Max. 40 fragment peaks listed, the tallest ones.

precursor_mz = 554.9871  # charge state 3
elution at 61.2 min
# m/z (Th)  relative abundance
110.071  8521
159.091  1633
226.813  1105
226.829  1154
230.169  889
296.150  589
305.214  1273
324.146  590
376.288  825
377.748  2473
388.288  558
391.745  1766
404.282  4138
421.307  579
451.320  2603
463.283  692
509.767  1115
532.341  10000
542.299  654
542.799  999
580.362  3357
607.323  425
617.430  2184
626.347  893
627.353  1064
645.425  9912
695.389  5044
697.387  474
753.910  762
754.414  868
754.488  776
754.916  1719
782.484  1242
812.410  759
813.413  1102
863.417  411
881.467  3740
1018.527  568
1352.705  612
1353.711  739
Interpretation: [TMTpro]-VQLHWDEK[TMTpro]
How sure: 99%
Modified residues: a TMTpro tag on the N-terminus and a TMTpro tag on K8 | Molecular formula: C64[13C]14H121N15[15N]4O20 | Calculated monoisotopic mass: 1661.9386 Da | Backbone bonds with an ion: 7 of 7 | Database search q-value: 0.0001 | Neutral mass: 1661.939 Da | Order not shown by the fragments: none
Ions assigned: y1 451.320 | y2 580.362 | y3 695.389 | y4 881.467 | y5 1018.527 | y5++ 509.767 | b1 404.282 | b2 532.341 | b3 645.425 | b4 782.484 | b4++ 391.745 | b6++ 542.299 | a1 376.288 | a3 617.430 | a4 754.488 | internal HW-CO 296.150 | internal HW 324.146 | imm H 110.071 | imm W 159.091 | whole tag 305.214

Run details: Digestion enzyme: trypsin. Data were collected on Orbitrap Fusion Lumos.